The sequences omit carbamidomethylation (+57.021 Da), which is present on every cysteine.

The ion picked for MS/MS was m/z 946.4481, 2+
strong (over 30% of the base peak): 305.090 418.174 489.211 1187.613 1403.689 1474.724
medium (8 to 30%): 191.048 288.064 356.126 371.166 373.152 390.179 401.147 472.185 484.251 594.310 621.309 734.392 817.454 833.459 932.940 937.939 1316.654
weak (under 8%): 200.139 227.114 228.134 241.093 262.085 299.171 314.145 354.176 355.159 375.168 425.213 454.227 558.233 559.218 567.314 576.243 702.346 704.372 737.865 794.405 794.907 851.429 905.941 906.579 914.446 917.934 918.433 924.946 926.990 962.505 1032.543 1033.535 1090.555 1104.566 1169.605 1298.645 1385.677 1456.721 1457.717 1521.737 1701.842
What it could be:
1) (+43.01)-M(+15.99)NLASEPQEVLHIGSAH (prob. 0.99)
Molecular formula: C79H126N24O28S | Calculated mass: 1890.8894 Da | Explained intensity: 85% | Bond coverage: 15 of 16 | Taxon: Homo sapiens | Measured neutral mass: 1890.882 Da
Ions assigned: 1187.613 -> y11, 418.174 -> b3, 305.090 -> b2, 489.211 -> b4, 1403.689 -> y13, 1474.724 -> y14, 390.179 -> a3, 621.309 -> y6, 191.048 -> b1, 401.147 -> b3-NH3, 371.166 -> y4, 734.392 -> y7, 1316.654 -> y12, 288.064 -> b2-NH3, 594.310 -> y11 2+, 484.251 -> y5, 472.185 -> b4-NH3, 937.939 -> precursor-NH3 2+, 833.459 -> y8, 962.505 -> y9, 704.372 -> internal PQEVLH, 914.446 -> precursor-CH4SO 2+, 851.429 -> y16 2+, 299.171 -> internal NLA, 737.865 -> y14 2+, 354.176 -> b3-CH4SO, 1298.645 -> y12-H2O, 228.134 -> internal NL, 558.233 -> b5-H2O, 454.227 -> internal PQEV, 425.213 -> b4-CH4SO, 1169.605 -> y11-H2O, 567.314 -> internal PQEVL, 1457.717 -> y14-H2O isotope, 702.346 -> y13 2+, 355.159 -> internal EPQ, 227.114 -> y2, 1456.721 -> y14-H2O, 794.907 -> y15 2+ isotope, 1385.677 -> y13-H2O, 576.243 -> b5, 794.405 -> y15 2+, 314.145 -> y3, 200.139 -> internal NL-CO, 1701.842 -> y16, 1090.555 -> y10, 1521.737 -> b13, 241.093 -> b2-CH4SO, 559.218 -> b5-NH3

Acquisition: Derived from Homo sapiens. Recorded for this sample: strain: BT-474; material: cultured breast cancer cells; extract: full proteome, hydrophilic strong anion exchange fractionation; fraction: 13. Tandem mass spectra were obtained by HCD.